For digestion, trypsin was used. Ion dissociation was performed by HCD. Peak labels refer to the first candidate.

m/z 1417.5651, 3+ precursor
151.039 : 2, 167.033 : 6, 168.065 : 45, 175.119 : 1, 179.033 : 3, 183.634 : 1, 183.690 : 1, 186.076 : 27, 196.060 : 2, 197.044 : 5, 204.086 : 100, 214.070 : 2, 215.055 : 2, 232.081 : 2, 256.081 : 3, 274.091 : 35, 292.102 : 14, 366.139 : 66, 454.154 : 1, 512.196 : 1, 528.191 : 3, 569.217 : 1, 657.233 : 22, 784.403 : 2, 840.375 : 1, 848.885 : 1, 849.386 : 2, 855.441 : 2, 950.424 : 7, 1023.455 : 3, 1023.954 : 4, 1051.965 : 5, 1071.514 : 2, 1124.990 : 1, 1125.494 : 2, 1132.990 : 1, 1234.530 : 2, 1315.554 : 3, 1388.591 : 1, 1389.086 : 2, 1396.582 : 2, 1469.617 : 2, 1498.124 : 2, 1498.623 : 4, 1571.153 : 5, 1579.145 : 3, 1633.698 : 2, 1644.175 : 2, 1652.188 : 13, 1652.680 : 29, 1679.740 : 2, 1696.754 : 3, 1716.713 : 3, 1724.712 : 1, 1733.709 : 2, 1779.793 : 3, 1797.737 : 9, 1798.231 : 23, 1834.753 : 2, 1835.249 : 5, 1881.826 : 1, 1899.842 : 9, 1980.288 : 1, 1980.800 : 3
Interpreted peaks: 168.065 (ox HexNAc-2H2O), 175.119 (y(1)), 186.076 (ox HexNAc-H2O), 204.086 (ox HexNAc), 274.091 (ox NeuAc-H2O), 292.102 (ox NeuAc), 366.139 (ox HexHexNAc), 512.196 (ox HexHexNAcFuc), 528.191 (ox Hex2HexNAc), 657.233 (ox HexHexNAcNeuAc), 848.885 (Y0²⁺), 849.386 (Y0²⁺ M+1), 855.441 (y(8)), 950.424 (Y1²⁺), 1023.455 (Y1+Fuc²⁺), 1023.954 (Y1+Fuc²⁺ M+1), 1051.965 (Y2²⁺), 1071.514 (y(10)), 1124.990 (Y2+Fuc²⁺), 1125.494 (Y2+Fuc²⁺ M+1), 1132.990 (Y3²⁺), 1696.754 (Y0), 1899.842 (Y1)
Leading candidate: GYYN[+2553.9097]QSEGGSHTIQR (confidence 0.90)
PTMs: an N-glycan of composition HexNAc5Hex5Fuc1NeuAc2 on N4 | Theoretical neutral mass: 4249.6698 Da | Cleavages seen: 3 of 14 | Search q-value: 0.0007 | Precursor neutral mass: 4249.673 Da | Residues whose order the peaks leave open: G1-Q5, S6-E7, G8-Q14